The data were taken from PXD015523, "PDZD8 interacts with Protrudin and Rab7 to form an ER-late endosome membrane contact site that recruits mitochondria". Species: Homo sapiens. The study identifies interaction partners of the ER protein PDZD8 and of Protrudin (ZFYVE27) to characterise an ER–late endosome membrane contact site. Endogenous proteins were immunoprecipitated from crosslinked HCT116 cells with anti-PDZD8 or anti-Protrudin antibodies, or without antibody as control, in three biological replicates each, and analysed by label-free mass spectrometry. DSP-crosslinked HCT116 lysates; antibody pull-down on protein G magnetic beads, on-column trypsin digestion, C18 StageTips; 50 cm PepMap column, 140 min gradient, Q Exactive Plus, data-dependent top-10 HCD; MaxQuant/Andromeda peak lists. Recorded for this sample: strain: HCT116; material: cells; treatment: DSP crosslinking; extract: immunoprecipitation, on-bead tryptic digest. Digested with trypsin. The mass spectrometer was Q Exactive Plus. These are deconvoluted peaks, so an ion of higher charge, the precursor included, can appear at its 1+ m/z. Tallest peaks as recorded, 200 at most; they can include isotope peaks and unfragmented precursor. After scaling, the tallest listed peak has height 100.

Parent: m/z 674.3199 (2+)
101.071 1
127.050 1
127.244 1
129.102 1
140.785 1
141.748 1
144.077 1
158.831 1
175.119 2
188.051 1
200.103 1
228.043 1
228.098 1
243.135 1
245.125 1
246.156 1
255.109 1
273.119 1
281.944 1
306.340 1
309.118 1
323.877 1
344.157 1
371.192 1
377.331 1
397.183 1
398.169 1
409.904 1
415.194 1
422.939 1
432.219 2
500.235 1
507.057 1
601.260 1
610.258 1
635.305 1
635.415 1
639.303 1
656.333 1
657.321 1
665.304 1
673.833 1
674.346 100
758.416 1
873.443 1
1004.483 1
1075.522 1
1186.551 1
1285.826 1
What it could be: {"NASAFFEKYDR": "85%"}
Mods: none; Monoisotopic mass: 1346.6255 Da; Precursor mass error: -0.2 ppm; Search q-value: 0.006; From protein: Ankyrin and armadillo repeat-containing protein (ANKAR, Q7Z5J8); Organism: Homo sapiens; Neutral mass: 1346.625 Da
Fragment assignments:
y1: 175.119
y7: 1004.483
y8: 1075.522
b3: 273.119
b4: 344.157
b3-18: 255.109
a3: 245.125